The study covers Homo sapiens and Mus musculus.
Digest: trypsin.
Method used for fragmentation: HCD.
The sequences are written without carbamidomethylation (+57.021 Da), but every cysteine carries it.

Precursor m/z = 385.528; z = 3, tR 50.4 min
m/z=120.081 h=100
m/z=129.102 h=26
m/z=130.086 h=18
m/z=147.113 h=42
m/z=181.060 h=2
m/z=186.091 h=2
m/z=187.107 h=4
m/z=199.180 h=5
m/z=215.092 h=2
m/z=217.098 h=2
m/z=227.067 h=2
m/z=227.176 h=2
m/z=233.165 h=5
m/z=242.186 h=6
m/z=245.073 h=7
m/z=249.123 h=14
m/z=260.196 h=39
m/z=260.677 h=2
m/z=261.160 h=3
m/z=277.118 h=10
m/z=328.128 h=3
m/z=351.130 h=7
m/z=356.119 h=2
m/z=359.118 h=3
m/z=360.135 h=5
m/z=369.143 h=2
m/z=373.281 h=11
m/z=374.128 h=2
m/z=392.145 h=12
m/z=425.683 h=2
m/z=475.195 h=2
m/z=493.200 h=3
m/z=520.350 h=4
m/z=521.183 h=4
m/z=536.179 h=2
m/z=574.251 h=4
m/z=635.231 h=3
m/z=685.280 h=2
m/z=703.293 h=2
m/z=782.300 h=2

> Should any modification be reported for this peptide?
No, there is none to report.

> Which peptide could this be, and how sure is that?
FEDENFILK
Certainty: 99%

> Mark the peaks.
imm(F) = 120.08; y1-H2O = 129.10; y1-NH3 = 130.09; y1 = 147.11; internal IL-CO = 199.18; internal IL = 227.18; internal FI-CO = 233.17; y2-H2O = 242.19; a2 = 249.12; y2 = 260.20; y4^2 = 260.68; internal FI = 261.16; b2 = 277.12; internal DEN = 359.12; y3 = 373.28; b3 = 392.15; y4 = 520.35; b4 = 521.18; b5 = 635.23; b6 = 782.30

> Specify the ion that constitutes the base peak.
That's imm(F) at m/z 120.081, in other words the immonium ion of phenylalanine.

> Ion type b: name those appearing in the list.
b2, b3, b4, b5 and b6.

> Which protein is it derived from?
Peptidyl-prolyl cis-trans isomerase A (PPIA, P62937, Homo sapiens), residues 83 to 91 (not unique: other genes encoding it, 1).

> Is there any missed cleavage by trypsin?
No missed sites.